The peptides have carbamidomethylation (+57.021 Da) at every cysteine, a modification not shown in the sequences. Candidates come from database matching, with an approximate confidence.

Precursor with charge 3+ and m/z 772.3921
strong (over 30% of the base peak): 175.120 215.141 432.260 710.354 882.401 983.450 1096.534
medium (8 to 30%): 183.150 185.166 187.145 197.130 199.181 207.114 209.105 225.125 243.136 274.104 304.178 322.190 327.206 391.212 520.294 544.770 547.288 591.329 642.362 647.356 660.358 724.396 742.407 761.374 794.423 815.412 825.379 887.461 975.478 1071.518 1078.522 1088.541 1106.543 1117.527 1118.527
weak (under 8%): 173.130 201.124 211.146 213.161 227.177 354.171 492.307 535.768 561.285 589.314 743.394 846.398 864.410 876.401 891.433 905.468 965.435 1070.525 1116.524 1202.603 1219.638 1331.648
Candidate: ELEEKLYNSILTGDYDSAVR - 99%
Modified residues: none; Calculated monoisotopic mass: 2314.1329 Da; Precursor mass error: +9.3 ppm; Cleavages seen: 12 of 19; Precursor neutral mass: 2314.154 Da; Order not fixed by the main ion series: E1-L2, E3-L6, N8-S9, S17-V19
Explained peaks:
ion	m/z
internal-SI-CO	173.130
y1	175.120
internal-IL-CO	199.181
internal-SI	201.124
a2	215.141
b2-H2O	225.125
internal-IL	227.177
b2	243.136
internal-TGD	274.104
b3-H2O	354.171
y4	432.260
b9-H2O^2	544.770
y5	547.288
y6	710.354
b6-H2O	724.396
b6	742.407
y7	825.379
y8	882.401
b7-H2O	887.461
b7	905.468
y9-H2O	965.435
y9	983.450
y10-H2O	1078.522
b9-H2O	1088.541
y10	1096.534
b9	1106.543
b10-NH3	1202.603
b10	1219.638

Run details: The sample analysed here came from Bombyx mori. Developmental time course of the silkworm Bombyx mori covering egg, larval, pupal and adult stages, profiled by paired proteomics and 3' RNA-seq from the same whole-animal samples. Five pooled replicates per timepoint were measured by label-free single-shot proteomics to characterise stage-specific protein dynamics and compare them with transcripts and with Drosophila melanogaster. Conditions of this sample: material: whole animal; time: egg, freshly laid (white); stage: egg. Digest: trypsin. Run on Orbitrap Exploris 480, fragmented with HCD.